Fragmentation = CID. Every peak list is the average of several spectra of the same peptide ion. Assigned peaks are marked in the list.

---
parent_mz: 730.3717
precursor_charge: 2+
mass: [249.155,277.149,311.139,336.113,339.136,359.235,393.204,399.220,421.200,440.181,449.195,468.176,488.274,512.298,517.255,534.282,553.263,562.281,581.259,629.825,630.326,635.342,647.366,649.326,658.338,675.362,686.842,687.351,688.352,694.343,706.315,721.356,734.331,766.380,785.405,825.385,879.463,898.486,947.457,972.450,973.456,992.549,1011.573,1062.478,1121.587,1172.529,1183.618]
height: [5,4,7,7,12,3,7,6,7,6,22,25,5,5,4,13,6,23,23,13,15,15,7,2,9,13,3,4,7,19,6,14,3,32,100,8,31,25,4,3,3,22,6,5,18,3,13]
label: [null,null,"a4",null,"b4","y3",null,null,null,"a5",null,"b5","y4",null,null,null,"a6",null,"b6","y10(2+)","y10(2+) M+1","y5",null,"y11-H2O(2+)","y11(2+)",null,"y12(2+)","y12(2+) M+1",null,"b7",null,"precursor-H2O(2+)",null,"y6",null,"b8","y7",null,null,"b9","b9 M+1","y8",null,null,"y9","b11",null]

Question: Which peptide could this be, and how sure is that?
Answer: SGGHELLMFEALR
Certainty: secure, 99%
Other possibilities: n/a

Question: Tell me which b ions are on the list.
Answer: b4, b5, b6, b7, b8, b9 and b11.

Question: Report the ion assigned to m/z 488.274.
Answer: The signal at m/z 488.274 is annotated y4: the last 4 residues (EALR), charge 1+.

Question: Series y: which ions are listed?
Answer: y3, y4, y5, y6, y7, y8, y9, y10, y11 and y12.